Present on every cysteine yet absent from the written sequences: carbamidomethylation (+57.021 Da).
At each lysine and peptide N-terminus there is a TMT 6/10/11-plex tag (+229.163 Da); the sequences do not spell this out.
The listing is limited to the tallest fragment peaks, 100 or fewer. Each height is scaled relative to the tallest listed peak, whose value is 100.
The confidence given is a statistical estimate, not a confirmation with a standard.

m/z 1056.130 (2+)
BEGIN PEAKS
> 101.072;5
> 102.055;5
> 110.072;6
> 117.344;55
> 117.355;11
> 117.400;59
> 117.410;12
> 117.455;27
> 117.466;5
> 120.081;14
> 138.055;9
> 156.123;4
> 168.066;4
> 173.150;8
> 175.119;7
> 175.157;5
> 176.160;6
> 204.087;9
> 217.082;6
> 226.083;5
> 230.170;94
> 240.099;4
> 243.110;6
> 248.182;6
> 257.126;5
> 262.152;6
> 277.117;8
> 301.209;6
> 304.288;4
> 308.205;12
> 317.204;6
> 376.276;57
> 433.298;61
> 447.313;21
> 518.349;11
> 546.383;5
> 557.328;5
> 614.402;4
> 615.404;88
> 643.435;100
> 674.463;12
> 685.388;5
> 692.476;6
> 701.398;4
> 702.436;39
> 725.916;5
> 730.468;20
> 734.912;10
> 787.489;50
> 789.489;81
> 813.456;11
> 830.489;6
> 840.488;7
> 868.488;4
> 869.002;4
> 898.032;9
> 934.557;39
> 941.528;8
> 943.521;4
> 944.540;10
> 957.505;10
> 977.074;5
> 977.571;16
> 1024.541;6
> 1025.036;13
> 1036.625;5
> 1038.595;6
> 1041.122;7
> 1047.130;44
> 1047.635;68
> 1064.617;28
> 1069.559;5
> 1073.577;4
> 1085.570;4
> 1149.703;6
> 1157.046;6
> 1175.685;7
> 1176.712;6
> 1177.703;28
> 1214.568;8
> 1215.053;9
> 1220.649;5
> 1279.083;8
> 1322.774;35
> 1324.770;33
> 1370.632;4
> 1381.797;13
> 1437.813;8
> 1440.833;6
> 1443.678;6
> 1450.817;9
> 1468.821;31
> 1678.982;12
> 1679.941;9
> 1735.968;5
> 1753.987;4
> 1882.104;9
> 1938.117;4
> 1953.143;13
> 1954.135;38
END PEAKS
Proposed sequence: SKDFQLFGSPLGK (near certain)
PTMs: only the fixed ones; Calculated mass: 2110.2395 Da; Explained intensity: 54%; Bond coverage: 11 of 12
Fragment ions: 376.276 [y1], 433.298 [y2], 546.383 [y3], 643.435 [y4], 730.468 [y5], 787.489 [y6], 934.557 [y7], 1047.635 [y8], 1322.774 [y10], 1437.813 [y11], 898.032 [y12(2+)], 317.204 [b1], 674.463 [b2], 789.489 [b3], 1064.617 [b5], 1177.703 [b6], 1324.770 [b7], 1381.797 [b8], 1468.821 [b9], 734.912 [b9(2+)], 1735.968 [b12], 868.488 [b12(2+)], 1450.817 [b9-H2O], 725.916 [b9-H2O(2+)], 1036.625 [a5], 1149.703 [a6], 1440.833 [a9], 1047.130 [p-H2O(2+)], 101.072 [imm Q], 120.081 [imm F], 230.170 [cleaved tag]

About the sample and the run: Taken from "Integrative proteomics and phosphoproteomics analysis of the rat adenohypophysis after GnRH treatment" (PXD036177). This sample is of Rattus norvegicus origin. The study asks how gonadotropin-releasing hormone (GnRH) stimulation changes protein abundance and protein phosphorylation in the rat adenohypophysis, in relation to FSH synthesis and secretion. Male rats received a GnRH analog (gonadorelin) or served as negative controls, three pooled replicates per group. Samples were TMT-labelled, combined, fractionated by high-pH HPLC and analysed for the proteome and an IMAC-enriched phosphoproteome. The sample: material: adenohypophysis; multiplexed conditions: negative control and GnRH (gonadorelin) treated. Peptides were generated by digestion with trypsin. Instrument: Q Exactive HF, HCD.